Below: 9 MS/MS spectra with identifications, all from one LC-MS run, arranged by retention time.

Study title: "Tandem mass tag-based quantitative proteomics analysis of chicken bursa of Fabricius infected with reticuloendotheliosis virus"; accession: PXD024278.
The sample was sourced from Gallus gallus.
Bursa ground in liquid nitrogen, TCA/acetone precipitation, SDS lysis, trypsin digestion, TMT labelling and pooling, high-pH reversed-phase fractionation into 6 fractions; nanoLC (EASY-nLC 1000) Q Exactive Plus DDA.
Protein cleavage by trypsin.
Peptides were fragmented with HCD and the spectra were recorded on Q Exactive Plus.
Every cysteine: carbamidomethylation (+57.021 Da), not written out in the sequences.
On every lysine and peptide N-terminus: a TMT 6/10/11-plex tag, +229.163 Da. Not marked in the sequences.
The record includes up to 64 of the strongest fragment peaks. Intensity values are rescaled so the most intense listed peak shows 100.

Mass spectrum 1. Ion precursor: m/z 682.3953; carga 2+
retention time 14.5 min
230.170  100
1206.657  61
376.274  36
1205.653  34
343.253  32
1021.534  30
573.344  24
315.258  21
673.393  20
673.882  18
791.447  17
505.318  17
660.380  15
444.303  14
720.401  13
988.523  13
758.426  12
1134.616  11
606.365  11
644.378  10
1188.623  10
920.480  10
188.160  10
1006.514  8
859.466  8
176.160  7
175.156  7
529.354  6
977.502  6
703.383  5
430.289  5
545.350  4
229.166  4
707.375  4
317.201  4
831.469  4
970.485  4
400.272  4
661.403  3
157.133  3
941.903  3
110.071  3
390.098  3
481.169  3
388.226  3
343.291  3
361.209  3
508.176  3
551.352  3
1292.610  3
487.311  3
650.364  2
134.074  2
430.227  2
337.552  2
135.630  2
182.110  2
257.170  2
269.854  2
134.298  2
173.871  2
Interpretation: LTEANTEK
Probability correct: 99%
Modified residues: only the fixed ones
Chemical formula: C53[13C]8H104N12[15N]2O20
Share of listed intensity explained: 62%
Bond coverage: 7 of 7
Marked peaks: 376.274 y1+ | 505.318 y2+ | 606.365 y3+ | 720.401 y4+ | 791.447 y5+ | 920.480 y6+ | 1021.534 y7+ | 343.253 b1+ | 444.303 b2+ | 573.344 b3+ | 644.378 b4+ | 758.426 b5+ | 859.466 b6+ | 988.523 b7+ | 487.311 y2-H2O+ | 703.383 y4-NH3+ | 315.258 a1+ | 545.350 a3+ | 673.393 prec-H2O++ | 673.882 prec-NH3++ | 230.170 tag ion

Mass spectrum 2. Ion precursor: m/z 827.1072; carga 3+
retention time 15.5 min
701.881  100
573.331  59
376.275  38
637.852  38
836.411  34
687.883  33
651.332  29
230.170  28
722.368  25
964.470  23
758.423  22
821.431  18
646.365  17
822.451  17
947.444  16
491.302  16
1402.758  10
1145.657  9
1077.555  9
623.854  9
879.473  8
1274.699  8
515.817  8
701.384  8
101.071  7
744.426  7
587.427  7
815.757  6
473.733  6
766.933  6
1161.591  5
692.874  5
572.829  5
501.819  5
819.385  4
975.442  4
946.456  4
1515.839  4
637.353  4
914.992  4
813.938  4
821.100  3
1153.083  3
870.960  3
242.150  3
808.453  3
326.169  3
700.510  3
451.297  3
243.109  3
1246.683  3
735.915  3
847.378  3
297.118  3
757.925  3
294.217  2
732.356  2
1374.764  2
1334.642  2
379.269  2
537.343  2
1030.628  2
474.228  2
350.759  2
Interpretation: KLGGSEDEQIQNACDK
Probability correct: 99%
Modified residues: only the fixed ones
Chemical formula: C95[13C]12H178N25[15N]3O36S
Share of listed intensity explained: 82%
Bond coverage: 14 of 15
Marked peaks: 376.275 y1+ | 491.302 y2+ | 651.332 y3+ | 326.169 y3++ | 722.368 y4+ | 836.411 y5+ | 964.470 y6+ | 1077.555 y7+ | 1334.642 y9+ | 587.427 b1+ | 294.217 b1++ | 700.510 b2+ | 350.759 b2++ | 379.269 b3++ | 451.297 b5++ | 1030.628 b6+ | 515.817 b6++ | 1145.657 b7+ | 573.331 b7++ | 1274.699 b8+ | 637.852 b8++ | 1402.758 b9+ | 701.881 b9++ | 1515.839 b10+ | 758.423 b10++ | 822.451 b11++ | 879.473 b12++ | 914.992 b13++ | 819.385 y5-NH3+ | 946.456 y6-H2O+ | 947.444 y6-NH3+ | 473.733 y6-H2O++ | 474.228 y6-NH3++ | 692.874 b9-H2O++ | 813.938 b11-NH3++ | 870.960 b12-NH3++ | 1374.764 a9+ | 821.100 prec-H2O+++ | 821.431 prec-NH3+++ | 242.150 internal QI | 243.109 internal QN | 101.071 Q immonium | 230.170 tag ion

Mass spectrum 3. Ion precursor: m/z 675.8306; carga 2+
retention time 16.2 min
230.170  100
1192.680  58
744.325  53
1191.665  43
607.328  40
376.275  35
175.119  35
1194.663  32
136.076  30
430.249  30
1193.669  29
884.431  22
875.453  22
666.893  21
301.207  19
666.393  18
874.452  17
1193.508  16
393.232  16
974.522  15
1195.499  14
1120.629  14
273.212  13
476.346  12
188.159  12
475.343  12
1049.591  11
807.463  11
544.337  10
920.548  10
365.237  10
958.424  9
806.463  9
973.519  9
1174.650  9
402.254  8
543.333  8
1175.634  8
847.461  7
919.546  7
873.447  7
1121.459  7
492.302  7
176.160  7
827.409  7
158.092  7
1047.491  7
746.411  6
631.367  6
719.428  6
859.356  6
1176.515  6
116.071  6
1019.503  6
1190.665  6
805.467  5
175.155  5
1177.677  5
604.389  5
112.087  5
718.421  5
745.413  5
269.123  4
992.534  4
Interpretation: YVDYGGYER
Probability correct: 99%
Modified residues: only the fixed ones
Chemical formula: C59[13C]4H88N13[15N]O19
Share of listed intensity explained: 36%
Bond coverage: 7 of 8
Marked peaks: 175.119 y1+ | 744.325 y6+ | 859.356 y7+ | 958.424 y8+ | 393.232 b1+ | 492.302 b2+ | 607.328 b3+ | 827.409 b5+ | 884.431 b6+ | 1047.491 b7+ | 158.092 y1-NH3+ | 365.237 a1+ | 1019.503 a7+ | 112.087 R-NH3 immonium | 136.076 Y immonium | 230.170 tag ion

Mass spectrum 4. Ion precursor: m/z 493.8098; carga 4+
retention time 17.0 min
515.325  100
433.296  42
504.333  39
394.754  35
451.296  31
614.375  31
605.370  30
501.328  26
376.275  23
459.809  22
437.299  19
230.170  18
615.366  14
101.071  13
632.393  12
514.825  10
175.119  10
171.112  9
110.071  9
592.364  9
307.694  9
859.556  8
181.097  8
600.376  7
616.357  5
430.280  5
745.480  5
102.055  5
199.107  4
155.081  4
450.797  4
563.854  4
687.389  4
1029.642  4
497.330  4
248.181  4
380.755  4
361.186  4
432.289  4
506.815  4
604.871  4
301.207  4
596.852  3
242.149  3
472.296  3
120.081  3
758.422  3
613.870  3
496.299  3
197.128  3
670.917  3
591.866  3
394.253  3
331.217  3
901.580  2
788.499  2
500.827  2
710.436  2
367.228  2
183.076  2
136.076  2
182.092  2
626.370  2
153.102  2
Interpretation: KSNLQPTLQAGK
Probability correct: 99%
Modified residues: only the fixed ones
Chemical formula: C79[13C]12H157N20[15N]3O24
Share of listed intensity explained: 66%
Bond coverage: 9 of 11
Marked peaks: 376.275 y1+ | 433.296 y2+ | 504.333 y3+ | 632.393 y4+ | 745.480 y5+ | 472.296 y7++ | 788.499 b3+ | 394.754 b3++ | 901.580 b4+ | 451.296 b4++ | 1029.642 b5+ | 515.325 b5++ | 563.854 b6++ | 614.375 b7++ | 670.917 b8++ | 615.366 y4-NH3+ | 506.815 b5-NH3++ | 605.370 b7-H2O++ | 171.112 internal PT-CO | 181.097 internal PT-H2O | 199.107 internal PT | 242.149 internal LQ | 101.071 Q immonium | 230.170 tag ion

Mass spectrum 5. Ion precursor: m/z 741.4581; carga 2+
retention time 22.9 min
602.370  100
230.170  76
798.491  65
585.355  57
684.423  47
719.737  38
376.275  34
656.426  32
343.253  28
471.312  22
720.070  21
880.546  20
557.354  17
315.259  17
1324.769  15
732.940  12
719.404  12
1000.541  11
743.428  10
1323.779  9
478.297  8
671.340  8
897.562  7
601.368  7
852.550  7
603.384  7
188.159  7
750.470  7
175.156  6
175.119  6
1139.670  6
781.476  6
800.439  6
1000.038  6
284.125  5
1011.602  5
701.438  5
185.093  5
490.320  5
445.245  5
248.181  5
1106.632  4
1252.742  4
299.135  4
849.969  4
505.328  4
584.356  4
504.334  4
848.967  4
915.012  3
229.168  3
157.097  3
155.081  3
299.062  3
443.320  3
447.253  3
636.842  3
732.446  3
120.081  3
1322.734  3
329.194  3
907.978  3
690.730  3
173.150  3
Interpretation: LQNVPVPEK
Probability correct: 99%
Modified residues: only the fixed ones
Chemical formula: C62[13C]8H118N14[15N]2O18
Share of listed intensity explained: 68%
Bond coverage: 7 of 8
Marked peaks: 376.275 y1+ | 602.370 y3+ | 701.438 y4+ | 798.491 y5+ | 897.562 y6+ | 1011.602 y7+ | 1139.670 y8+ | 343.253 b1+ | 471.312 b2+ | 585.355 b3+ | 684.423 b4+ | 781.476 b5+ | 880.546 b6+ | 1106.632 b8+ | 584.356 y3-H2O+ | 315.259 a1+ | 443.320 a2+ | 557.354 a3+ | 656.426 a4+ | 852.550 a6+ | 732.446 prec-H2O++ | 732.940 prec-NH3++ | 230.170 tag ion

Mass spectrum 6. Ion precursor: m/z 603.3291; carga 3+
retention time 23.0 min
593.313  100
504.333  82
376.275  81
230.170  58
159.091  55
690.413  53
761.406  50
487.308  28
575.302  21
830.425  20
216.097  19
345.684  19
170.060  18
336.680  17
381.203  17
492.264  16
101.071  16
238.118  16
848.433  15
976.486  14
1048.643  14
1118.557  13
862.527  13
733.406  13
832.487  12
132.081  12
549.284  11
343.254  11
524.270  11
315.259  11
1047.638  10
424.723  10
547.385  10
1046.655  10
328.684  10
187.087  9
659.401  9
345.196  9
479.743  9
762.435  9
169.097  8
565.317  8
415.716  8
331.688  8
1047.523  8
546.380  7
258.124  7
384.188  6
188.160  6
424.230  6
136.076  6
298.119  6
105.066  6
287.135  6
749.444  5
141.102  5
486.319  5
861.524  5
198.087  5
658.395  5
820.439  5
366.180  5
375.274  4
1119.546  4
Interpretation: DFTPASQAAWQK
Probability correct: 99%
Modified residues: only the fixed ones
Chemical formula: C77[13C]8H128N18[15N]2O23
Share of listed intensity explained: 69%
Bond coverage: 10 of 11
Marked peaks: 376.275 y1+ | 504.333 y2+ | 690.413 y3+ | 832.487 y5+ | 345.196 b1+ | 492.264 b2+ | 593.313 b3+ | 761.406 b5+ | 848.433 b6+ | 976.486 b7+ | 1047.523 b8+ | 1118.557 b9+ | 486.319 y2-H2O+ | 487.308 y2-NH3+ | 575.302 b3-H2O+ | 830.425 b6-H2O+ | 565.317 a3+ | 733.406 a5+ | 820.439 a6+ | 141.102 internal PA-CO | 169.097 internal PA | 198.087 internal SQ-H2O | 216.097 internal SQ | 258.124 internal AW | 287.135 internal ASQ | 384.188 internal PASQ | 101.071 Q immonium | 159.091 W immonium | 230.170 tag ion

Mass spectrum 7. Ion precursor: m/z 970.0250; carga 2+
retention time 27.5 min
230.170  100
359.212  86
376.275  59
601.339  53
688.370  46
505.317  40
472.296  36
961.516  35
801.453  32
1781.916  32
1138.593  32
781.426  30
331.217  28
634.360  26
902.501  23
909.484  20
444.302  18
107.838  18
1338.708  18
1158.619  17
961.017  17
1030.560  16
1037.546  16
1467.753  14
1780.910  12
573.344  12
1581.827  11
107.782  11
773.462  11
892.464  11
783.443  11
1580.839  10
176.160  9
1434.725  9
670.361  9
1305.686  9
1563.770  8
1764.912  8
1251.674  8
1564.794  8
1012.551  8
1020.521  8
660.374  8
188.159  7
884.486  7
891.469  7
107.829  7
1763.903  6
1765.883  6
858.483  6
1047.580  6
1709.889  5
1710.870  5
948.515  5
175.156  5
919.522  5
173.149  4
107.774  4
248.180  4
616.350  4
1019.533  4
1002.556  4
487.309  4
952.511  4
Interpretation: EIESLTQQFEEK
Probability correct: 99%
Modified residues: only the fixed ones
Chemical formula: C80[13C]8H141N17[15N]2O29
Share of listed intensity explained: 83%
Bond coverage: 11 of 11
Marked peaks: 376.275 y1+ | 505.317 y2+ | 634.360 y3+ | 781.426 y4+ | 909.484 y5+ | 1037.546 y6+ | 1138.593 y7+ | 1251.674 y8+ | 1338.708 y9+ | 1467.753 y10+ | 1580.839 y11+ | 359.212 b1+ | 472.296 b2+ | 601.339 b3+ | 688.370 b4+ | 801.453 b5+ | 902.501 b6+ | 1030.560 b7+ | 1158.619 b8+ | 1305.686 b9+ | 1434.725 b10+ | 1563.770 b11+ | 487.309 y2-H2O+ | 616.350 y3-H2O+ | 891.469 y5-H2O+ | 892.464 y5-NH3+ | 1019.533 y6-H2O+ | 1020.521 y6-NH3+ | 670.361 b4-H2O+ | 783.443 b5-H2O+ | 884.486 b6-H2O+ | 1012.551 b7-H2O+ | 331.217 a1+ | 444.302 a2+ | 573.344 a3+ | 660.374 a4+ | 773.462 a5+ | 961.017 prec-H2O++ | 961.516 prec-NH3++ | 230.170 tag ion

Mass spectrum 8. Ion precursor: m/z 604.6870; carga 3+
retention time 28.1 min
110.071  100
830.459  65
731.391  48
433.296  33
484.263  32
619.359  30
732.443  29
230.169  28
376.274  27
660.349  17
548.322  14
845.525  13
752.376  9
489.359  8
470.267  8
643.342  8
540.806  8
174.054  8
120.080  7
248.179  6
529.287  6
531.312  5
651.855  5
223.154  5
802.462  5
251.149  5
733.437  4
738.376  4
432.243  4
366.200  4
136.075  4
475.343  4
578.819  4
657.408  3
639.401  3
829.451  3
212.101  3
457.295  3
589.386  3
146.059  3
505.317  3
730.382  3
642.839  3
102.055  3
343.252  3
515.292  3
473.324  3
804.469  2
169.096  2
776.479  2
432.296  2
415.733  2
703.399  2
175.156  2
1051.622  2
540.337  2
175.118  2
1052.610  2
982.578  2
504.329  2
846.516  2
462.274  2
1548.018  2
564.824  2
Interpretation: AMVEAVHLIADGK
Probability correct: 99%
Modified residues: only the fixed ones
Chemical formula: C75[13C]8H140N18[15N]2O22S
Share of listed intensity explained: 75%
Bond coverage: 11 of 12
Marked peaks: 376.274 y1+ | 433.296 y2+ | 548.322 y3+ | 619.359 y4+ | 732.443 y5+ | 845.525 y6+ | 982.578 y7+ | 432.243 b2+ | 531.312 b3+ | 660.349 b4+ | 731.391 b5+ | 830.459 b6+ | 484.263 b7++ | 540.806 b8++ | 703.399 a5+ | 802.462 a6+ | 223.154 internal HL-CO | 251.149 internal HL | 102.055 E immonium | 110.071 H immonium | 230.169 tag ion

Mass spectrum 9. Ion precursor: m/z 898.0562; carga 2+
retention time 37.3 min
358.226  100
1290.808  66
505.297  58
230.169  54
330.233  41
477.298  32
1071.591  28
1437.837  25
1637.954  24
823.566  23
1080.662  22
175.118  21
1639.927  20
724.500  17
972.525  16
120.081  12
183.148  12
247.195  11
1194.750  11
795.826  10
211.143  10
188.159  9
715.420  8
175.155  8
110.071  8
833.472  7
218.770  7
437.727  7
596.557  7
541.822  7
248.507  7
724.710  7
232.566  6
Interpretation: QFPIGAEVPLLILR
Probability correct: 90%
Modified residues: only the fixed ones
Chemical formula: C83[13C]4H144N19[15N]O20
Share of listed intensity explained: 74%
Bond coverage: 6 of 13
Marked peaks: 175.118 y1+ | 724.500 y6+ | 823.566 y7+ | 1080.662 y10+ | 1290.808 y12+ | 358.226 b1+ | 505.297 b2+ | 715.420 b4+ | 972.525 b7+ | 1071.591 b8+ | 330.233 a1+ | 477.298 a2+ | 183.148 internal PI-CO | 211.143 internal PI | 120.081 F immonium | 230.169 tag ion